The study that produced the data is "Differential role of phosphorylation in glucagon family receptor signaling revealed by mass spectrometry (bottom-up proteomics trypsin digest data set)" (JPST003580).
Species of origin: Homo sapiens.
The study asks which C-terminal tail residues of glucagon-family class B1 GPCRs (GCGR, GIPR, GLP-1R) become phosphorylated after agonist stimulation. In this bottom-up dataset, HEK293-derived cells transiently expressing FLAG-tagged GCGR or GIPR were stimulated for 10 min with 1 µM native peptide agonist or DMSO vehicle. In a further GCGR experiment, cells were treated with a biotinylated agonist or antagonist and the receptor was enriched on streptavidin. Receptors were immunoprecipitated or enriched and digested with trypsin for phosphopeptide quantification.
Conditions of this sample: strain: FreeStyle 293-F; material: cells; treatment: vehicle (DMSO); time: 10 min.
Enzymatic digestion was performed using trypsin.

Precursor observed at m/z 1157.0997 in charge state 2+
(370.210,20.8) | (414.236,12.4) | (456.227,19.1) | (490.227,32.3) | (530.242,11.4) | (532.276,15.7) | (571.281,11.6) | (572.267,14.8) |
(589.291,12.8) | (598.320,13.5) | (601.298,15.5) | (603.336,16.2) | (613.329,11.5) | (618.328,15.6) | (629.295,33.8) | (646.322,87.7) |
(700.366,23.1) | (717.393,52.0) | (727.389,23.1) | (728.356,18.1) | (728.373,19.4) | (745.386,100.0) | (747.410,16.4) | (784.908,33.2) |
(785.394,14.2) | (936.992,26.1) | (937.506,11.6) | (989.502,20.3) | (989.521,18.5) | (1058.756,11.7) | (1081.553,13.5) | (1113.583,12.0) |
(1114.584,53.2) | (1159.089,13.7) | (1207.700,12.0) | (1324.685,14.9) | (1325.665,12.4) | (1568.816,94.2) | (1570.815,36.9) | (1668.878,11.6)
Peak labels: int. NVEF at 490.227, b5-H2O at 571.281, b5-NH3 at 572.267, b5 at 589.291, y5 at 603.336, a6 at 618.328, b6-NH3 at 629.295, b6 at 646.322, a7 at 717.393, b7-H2O at 727.389, b7-NH3 at 728.356, b7 at 745.386, y14^2 at 784.908, b9 at 989.502, y10 at 1113.583, y12 at 1324.685, y14 at 1568.816
Call: VNVEFGVPFPNPANDLSDLLR (0.90)
Chemical formula: C105H161N27O32 | Theoretical neutral mass: 2312.1801 Da | Cleavages seen: 6 of 20 | From protein: Insulin receptor substrate 4 (IRS4, O14654) | Position in protein: 960-980 | Species: Homo sapiens | Neutral mass: 2312.185 Da | Order taken from the database: V1-F5, P8-F9, P10-N11, P12-L16, S17-R21